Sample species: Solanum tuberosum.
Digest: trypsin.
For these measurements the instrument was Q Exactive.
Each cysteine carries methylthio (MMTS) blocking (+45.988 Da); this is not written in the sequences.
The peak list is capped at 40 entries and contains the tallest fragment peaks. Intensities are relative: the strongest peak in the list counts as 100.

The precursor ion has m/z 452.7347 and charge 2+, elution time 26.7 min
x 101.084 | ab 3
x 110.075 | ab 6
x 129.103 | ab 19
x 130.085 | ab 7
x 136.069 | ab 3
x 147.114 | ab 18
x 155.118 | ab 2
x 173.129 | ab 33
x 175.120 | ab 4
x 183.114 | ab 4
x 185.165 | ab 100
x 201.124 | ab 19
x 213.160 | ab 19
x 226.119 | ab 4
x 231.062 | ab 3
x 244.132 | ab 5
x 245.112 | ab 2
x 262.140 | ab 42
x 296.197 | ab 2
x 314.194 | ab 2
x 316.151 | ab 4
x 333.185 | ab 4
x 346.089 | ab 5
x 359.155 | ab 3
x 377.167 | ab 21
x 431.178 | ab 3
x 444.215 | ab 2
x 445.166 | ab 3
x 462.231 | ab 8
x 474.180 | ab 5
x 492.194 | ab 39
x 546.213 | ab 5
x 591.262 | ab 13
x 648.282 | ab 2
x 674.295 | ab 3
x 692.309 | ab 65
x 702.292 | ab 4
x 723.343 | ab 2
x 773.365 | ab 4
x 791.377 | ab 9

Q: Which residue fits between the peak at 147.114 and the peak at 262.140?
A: The peaks are 115.026 apart, matching aspartate (D) with residue mass 115.027.

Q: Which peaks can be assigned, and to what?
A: y(1)-H2O at 129.103, y(1)-NH3 at 130.085, y(1) at 147.114, internal VT-CO at 173.129, internal VT-H2O at 183.114, a(2) at 185.165, internal VT at 201.124, b(2) at 213.160, internal DD at 231.062, y(2)-H2O at 244.132, y(2)-NH3 at 245.112, y(2) at 262.140, b(3)-H2O at 296.197, internal TVD at 316.151, internal DDD at 346.089, y(3)-H2O at 359.155, y(3) at 377.167, internal TVDD at 431.178, y(4)-H2O at 474.180, y(4) at 492.194, y(5) at 591.262, y(6)-H2O at 674.295, y(6) at 692.309, y(7)-H2O at 773.365, y(7) at 791.377

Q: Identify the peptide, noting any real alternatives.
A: LVTVDDDK 0.99